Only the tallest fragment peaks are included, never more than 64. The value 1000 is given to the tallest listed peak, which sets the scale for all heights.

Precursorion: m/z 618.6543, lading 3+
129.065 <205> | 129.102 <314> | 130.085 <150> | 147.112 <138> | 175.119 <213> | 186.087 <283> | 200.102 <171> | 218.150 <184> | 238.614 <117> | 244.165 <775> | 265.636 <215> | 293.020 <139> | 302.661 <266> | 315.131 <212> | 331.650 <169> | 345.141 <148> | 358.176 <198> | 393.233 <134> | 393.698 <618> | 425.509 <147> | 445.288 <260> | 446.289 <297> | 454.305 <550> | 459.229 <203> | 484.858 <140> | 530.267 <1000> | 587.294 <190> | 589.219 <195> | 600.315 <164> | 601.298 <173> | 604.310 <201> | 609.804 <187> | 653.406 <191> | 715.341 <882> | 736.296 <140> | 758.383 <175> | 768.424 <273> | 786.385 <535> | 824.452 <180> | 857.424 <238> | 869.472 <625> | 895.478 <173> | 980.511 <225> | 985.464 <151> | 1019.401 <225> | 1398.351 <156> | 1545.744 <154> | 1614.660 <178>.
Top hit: RGSSAAGQAAQTDAQPLPK [99%]
PTMs: none | Chemical formula: C76H128N26O28 | Intensity explained: 66% | Bonds covered: 12 of 18 | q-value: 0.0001 | Organism: Toxoplasma gondii
Marked peaks:
  147.11 y1
  244.17 y2
  454.31 y4
  653.41 y6
  768.42 y7
  869.47 y8
  459.23 b5
  530.27 b6
  265.64 b6 2+
  587.29 b7
  715.34 b8
  358.18 b8 2+
  786.39 b9
  393.70 b9 2+
  857.42 b10
  985.46 b11
  129.10 y1-H2O
  130.09 y1-NH3
  980.51 y9-NH3
  186.09 b4-NH3 2+
  129.07 internal AG
  200.10 internal QA
  315.13 internal DAQ
  345.14 internal QTD

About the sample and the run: Sample origin: Toxoplasma gondii GT1. Toxoplasma gondii tachyzoites with the rhoptry kinase RON13 knocked down were compared with parental parasites. RON4 was immunoprecipitated and analysed by mass spectrometry to study the RON complex. The study aims to show how RON13 affects phosphorylation and invasion. Digestion of the proteins employed trypsin. Mass spectrometer used: Q Exactive Plus.